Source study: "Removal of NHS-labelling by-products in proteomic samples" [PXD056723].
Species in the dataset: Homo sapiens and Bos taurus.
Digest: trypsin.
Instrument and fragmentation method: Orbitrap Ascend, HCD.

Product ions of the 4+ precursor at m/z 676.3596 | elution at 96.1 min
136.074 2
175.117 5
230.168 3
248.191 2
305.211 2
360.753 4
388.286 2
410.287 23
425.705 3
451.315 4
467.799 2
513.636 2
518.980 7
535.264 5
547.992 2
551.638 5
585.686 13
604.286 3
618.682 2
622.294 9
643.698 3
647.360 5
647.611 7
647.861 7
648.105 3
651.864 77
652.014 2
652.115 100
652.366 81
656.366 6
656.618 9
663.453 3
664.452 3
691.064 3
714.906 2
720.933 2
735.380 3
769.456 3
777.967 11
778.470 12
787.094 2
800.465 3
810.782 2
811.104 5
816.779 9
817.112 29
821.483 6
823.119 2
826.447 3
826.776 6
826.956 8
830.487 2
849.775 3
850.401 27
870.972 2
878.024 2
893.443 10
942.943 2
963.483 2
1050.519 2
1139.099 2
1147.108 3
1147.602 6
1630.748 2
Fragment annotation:
y1: 175.117
cleaved tag: 305.211
y3^2+: 360.753
y4^2+: 410.287
y5^2+: 467.799
b2: 535.264
y11^3+: 551.638
b3-18: 604.286
b3: 622.294
precursor-98^4+: 651.864
precursor-98^4+ M+1: 652.115
precursor-98^4+ M+2: 652.366
b4: 735.380
y11-98^2+: 777.967
y11-98^2+ M+1: 778.470
y12-98^2+: 821.483
y11^2+: 826.956
b5: 850.401
y13-98^2+: 878.024
b14-98^2+: 893.443
b6: 963.483
b7: 1050.519
Proposed sequence: (tmtpro)-DDSLDLSPQGRLS(ph)DVLK(tmtpro)R (99%)
Order not shown by the fragments: D1-D2, P8-S13, L16-K17